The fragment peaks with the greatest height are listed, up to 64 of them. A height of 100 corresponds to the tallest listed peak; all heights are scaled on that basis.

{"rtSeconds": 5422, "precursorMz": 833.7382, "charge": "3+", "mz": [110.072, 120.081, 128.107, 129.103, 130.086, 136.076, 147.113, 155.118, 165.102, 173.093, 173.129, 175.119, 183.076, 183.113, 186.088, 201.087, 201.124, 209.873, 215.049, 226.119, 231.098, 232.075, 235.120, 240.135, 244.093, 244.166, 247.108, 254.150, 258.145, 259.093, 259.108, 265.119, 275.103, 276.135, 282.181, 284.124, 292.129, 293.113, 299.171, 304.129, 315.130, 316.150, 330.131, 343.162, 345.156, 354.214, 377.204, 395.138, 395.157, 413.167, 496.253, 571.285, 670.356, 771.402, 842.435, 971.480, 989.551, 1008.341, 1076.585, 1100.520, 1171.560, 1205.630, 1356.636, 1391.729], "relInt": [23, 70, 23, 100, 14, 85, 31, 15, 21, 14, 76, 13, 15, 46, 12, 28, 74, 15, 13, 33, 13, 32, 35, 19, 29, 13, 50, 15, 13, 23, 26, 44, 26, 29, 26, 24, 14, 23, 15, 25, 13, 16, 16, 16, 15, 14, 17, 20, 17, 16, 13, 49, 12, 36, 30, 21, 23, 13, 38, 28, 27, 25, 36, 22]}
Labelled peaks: y1 +K = 147.11, y3 +TE = 377.20, y5 +GH = 571.29, y6 +V = 670.36, y7 +T = 771.40, y8 +A = 842.44, y9 +E = 971.48, y10 +E = 1100.52, y11 +A = 1171.56, y13 +GQ = 1356.64, b2 +VT = 201.12, y1-H2O = 129.10, y1-NH3 = 130.09, y2-H2O = 258.15, y4-H2O = 496.25, b2-H2O = 183.11, b3-H2O = 282.18, a2 = 173.13, int(DQA) = 315.13, int(TVD) = 316.15, int(AEE) = 330.13, int(VDQ) = 343.16, imm H = 110.07
Call: VTVDQAEEATVGQAEEATVGHTEK
Probability: 0.90
Mods: none | Calculated mass: 2498.1773 Da | Intensity explained: 42% | Order not fixed by the main ion series: V1-T2, V3-V11, G12-Q13, G20-H21, T22-E23

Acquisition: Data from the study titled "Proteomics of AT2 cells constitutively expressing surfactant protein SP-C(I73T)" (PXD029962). Biological source: Mus musculus. The sample: strain: C57BL/6J; material: isolated lung alveolar type 2 cells; genotype: wild type (WT/CreERT). Proteins were proteolysed with trypsin. Which instrument and fragmentation? Q Exactive HF and HCD.